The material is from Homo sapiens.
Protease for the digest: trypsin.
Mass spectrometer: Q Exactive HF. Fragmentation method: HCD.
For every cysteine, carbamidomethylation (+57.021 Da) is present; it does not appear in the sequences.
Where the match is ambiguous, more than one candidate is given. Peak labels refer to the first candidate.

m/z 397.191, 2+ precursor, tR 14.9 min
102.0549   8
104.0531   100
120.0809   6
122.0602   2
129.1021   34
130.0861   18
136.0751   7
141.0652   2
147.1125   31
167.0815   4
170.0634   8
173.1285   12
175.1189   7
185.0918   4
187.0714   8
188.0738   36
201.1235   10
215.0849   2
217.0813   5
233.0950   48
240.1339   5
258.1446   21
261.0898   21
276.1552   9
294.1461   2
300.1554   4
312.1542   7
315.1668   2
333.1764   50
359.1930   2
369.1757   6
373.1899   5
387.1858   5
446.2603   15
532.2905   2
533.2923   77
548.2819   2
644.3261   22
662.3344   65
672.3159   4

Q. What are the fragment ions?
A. y1 +K at 147.1125, y2 +E at 276.1552, y3 +G at 333.1764, y4 +L at 446.2603, y5 +S at 533.2923, y6 +E at 662.3344, b2 +ME at 261.0898, y1-H2O at 129.1021, y1-NH3 at 130.0861, y2-H2O at 258.1446, y3-H2O at 315.1668, y6-H2O at 644.3261, a2 at 233.0950, int(SL-CO) at 173.1285, int(GE) at 187.0714, int(SL) at 201.1235, int(ES) at 217.0813, int(LGE) at 300.1554, int(ESLG) at 387.1858, E immonium at 102.0549, M immonium at 104.0531

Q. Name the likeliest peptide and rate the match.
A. MESLGEK (firm, 99%)

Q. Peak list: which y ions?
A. y1, y2, y3, y4, y5 and y6.

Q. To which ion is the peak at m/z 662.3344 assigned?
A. m/z 662.3344 is due to y6, that is, the last 6 residues (ESLGEK), charge 1+.

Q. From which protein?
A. Isoform 3 of Glutaminase kidney isoform, mitochondrial (GLS, O94925-3), residues 591 to 597.

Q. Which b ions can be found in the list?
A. b2.